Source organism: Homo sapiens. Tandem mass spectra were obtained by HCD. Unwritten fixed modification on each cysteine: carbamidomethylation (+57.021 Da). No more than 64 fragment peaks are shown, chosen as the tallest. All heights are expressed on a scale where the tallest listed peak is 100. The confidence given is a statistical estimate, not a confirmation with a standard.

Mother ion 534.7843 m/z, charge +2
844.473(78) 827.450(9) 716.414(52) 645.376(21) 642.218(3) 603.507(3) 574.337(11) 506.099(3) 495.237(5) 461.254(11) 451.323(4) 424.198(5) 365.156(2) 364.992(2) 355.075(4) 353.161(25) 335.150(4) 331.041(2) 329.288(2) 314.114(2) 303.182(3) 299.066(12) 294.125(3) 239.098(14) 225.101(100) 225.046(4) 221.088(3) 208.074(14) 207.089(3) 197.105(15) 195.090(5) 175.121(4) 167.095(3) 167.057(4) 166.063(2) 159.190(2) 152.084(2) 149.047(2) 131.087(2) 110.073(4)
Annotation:
Imm-H: 110.073
y1: 175.121
a2: 197.105
b2-H2O: 207.089
b2: 225.101
y2: 303.182
b3-H2O: 335.150
b3: 353.161
b4: 424.198
y4: 461.254
b5: 495.237
y5: 574.337
y6: 645.376
y7: 716.414
y8-NH3: 827.450
y8: 844.473
Best match: SHQAAIASQR
Probability correct: 99%
Mods: none
Molecular formula: C43H73N17O15
Explained intensity: 78%
Bonds covered: 7 of 9
Protein: Vacuolar protein sorting-associated protein 26B (VPS26B, Q4G0F5)
Protein positions: 304-313
Taxon: Homo sapiens
Precursor neutral mass: 1067.554 Da
Order not shown by the fragments: S1-H2, A7-S8